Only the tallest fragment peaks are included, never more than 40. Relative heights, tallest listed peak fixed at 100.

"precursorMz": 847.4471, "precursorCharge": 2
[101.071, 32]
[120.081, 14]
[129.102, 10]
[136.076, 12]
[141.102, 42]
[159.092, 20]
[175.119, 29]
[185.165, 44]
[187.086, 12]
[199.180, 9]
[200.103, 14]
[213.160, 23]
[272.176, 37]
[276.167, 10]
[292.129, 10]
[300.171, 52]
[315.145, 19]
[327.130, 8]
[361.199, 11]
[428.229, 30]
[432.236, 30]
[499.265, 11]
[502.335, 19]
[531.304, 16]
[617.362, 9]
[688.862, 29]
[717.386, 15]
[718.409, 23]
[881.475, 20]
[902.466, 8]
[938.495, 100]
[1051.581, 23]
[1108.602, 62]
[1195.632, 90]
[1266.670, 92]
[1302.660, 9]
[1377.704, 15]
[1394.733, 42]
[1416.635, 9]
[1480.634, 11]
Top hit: LWQASGLGYTDLITR (confidence 0.99)
Modifications: none
Chemical formula: C77H120N20O23
Monoisotopic mass: 1692.8835 Da
Error: -2.3 ppm
Intensity explained: 76%
Measured neutral mass: 1692.880 Da
Explained peaks:
[101.071, 32] imm. Q
[120.081, 14] n/a
[129.102, 10] n/a
[136.076, 12] imm. Y
[141.102, 42] n/a
[159.092, 20] imm. W
[175.119, 29] y1
[185.165, 44] n/a
[187.086, 12] n/a
[199.180, 9] n/a
[200.103, 14] internal QA
[213.160, 23] n/a
[272.176, 37] a2
[276.167, 10] y2
[292.129, 10] n/a
[300.171, 52] b2
[315.145, 19] internal WQ
[327.130, 8] n/a
[361.199, 11] n/a
[428.229, 30] b3
[432.236, 30] y7-18^2+
[499.265, 11] b4
[502.335, 19] y4
[531.304, 16] n/a
[617.362, 9] y5
[688.862, 29] y13-18^2+
[717.386, 15] n/a
[718.409, 23] y6
[881.475, 20] y7
[902.466, 8] n/a
[938.495, 100] y8
[1051.581, 23] y9
[1108.602, 62] y10
[1195.632, 90] y11
[1266.670, 92] y12
[1302.660, 9] n/a
[1377.704, 15] y13-17
[1394.733, 42] y13
[1416.635, 9] n/a
[1480.634, 11] n/a

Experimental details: Proteins were digested with trypsin. The instrument in this experiment was Orbitrap Exploris 480; ions were fragmented by HCD.